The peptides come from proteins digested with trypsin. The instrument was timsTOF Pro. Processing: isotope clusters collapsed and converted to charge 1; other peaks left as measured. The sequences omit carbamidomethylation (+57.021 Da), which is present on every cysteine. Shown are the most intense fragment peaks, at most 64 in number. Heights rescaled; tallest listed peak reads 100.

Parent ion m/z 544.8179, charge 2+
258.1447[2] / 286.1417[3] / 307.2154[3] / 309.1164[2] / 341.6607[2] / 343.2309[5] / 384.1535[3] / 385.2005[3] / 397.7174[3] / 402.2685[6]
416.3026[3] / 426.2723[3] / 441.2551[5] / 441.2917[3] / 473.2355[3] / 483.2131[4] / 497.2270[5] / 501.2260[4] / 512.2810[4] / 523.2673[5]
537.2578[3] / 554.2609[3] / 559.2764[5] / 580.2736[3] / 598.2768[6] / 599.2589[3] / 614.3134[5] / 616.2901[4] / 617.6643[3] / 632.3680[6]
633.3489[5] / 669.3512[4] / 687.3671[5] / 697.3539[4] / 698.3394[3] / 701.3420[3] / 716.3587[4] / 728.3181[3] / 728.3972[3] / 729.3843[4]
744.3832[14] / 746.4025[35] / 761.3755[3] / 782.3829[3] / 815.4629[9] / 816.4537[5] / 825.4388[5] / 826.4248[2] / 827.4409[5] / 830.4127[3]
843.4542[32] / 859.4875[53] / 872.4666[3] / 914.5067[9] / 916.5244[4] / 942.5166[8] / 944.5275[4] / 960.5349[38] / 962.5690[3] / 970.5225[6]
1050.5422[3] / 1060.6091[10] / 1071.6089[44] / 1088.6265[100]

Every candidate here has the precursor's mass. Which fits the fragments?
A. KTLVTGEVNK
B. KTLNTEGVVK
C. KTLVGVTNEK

B fits best. A count of matched b and y ions gives 5 for A, 10 for B and 5 for C.

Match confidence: 0.99
Fragment matches: 1088.63 (precursor), 859.49 (y(8)), 960.53 (y(9)), 746.40 (y(7)), 843.45 (b(8)), 744.38 (b(7)), 815.46 (a(8)), 942.52 (b(9)), 632.37 (y(6)), 402.27 (y(4)), 343.23 (b(3)), 825.44 (b(8)-H2O), 687.37 (b(6)), 729.38 (y(7)-NH3), 669.35 (b(6)-H2O), 728.40 (y(7)-H2O), 826.42 (b(8)-NH3)